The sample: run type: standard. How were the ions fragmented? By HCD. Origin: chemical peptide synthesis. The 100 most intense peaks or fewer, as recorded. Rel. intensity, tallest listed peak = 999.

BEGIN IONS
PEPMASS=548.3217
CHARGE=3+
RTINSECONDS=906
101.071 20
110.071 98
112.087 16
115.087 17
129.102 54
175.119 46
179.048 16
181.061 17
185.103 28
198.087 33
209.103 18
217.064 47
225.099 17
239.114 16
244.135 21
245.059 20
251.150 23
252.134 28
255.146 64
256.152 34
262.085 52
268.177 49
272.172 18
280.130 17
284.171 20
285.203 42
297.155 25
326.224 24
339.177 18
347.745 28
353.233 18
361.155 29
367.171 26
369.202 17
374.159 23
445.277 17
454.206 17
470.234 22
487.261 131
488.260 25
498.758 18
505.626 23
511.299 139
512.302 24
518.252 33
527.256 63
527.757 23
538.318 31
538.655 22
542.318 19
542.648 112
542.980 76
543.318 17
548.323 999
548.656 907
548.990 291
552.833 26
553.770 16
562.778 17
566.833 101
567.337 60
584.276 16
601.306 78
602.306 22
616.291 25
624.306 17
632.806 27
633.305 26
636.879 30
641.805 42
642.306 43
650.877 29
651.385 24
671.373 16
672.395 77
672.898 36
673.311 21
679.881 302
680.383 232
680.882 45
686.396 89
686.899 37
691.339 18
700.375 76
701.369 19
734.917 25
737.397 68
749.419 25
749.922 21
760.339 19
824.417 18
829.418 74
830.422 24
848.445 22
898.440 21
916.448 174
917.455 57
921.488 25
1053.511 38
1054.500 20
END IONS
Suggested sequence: KRPLRAPSPEPAAPR (very strong)
Monoisotopic mass: 1641.9427 Da | Bond coverage: 10 of 14 | Order not fixed by the main ion series: P3-R5, P9-E10, P11-A12
Fragment assignments: 548.323 parent+++, 548.656 parent+++ M+1, 679.881 y13++, 548.990 parent+++ M+2, 680.383 y13++ M+1, 511.299 y5+, 542.648 parent-NH3+++, 566.833 b10++, 686.396 b13++, 542.980 parent-NH3+++ M+1, 737.397 y7+, 255.146 y2-NH3+, 567.337 b10++ M+1, 268.177 b2-NH3+, 175.119 y1+, 680.882 y13++ M+2, 285.203 b2+, 686.899 b13++ M+1, 256.152 y5++, 650.877 b12++, 734.917 b14++, 749.419 y14-NH3++, 921.488 y9+, 651.385 b12++ M+1, 326.224 b5++, 512.302 y5+ M+1, 505.626 y14+++, 749.922 y14-NH3++ M+1, 542.318 parent-H2O+++, 272.172 y2+, 353.233 b6-NH3++, 824.417 y8+, 369.202 y7++, 543.318 parent-NH3+++ M+2, 445.277 b8-NH3++, 112.087 Imm-R-NH3, 671.373 y13-NH3++